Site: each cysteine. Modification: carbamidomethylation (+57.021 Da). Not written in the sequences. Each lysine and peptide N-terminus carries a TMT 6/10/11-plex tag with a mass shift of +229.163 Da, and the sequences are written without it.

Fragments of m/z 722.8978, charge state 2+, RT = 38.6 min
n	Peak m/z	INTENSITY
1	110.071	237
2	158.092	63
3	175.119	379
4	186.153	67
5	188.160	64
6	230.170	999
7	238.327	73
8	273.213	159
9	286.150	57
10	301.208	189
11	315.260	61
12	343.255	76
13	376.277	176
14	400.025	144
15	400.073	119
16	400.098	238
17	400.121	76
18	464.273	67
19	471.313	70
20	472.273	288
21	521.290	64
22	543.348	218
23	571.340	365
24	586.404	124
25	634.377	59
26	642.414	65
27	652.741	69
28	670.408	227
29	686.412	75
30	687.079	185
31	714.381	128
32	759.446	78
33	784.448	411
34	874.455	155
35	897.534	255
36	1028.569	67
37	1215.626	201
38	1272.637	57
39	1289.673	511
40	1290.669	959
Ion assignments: y1+ +R (175.119), y7+ (874.455), b3+ +GGQ (472.273), b4+ +V (571.340), b5+ +V (670.408), b6+ +N (784.448), b7+ +L (897.534), b8+ +M (1028.569), y1-NH3+ (158.092), y2-NH3+ (286.150), a4+ (543.348), a5+ (642.414), precursor-NH3++ (714.381), intact tag (230.170)
Best hit: GGQVVNLMNQR
Estimated confidence: secure
Modifications: only the fixed ones | Molecular formula: C57[13C]4H106N19[15N]O18S | Error: -0.6 ppm | Share of listed intensity explained: 47% | Bond coverage: 7 of 10 | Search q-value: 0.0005 | Organism: Rattus norvegicus | Neutral mass: 1443.781 Da | Stretches of unproven order: G1-Q3, N9-Q10

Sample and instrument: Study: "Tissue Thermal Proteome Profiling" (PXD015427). Species sampled: Rattus norvegicus. Proteins were subjected to digestion with trypsin. Instrument: Q Exactive, HCD.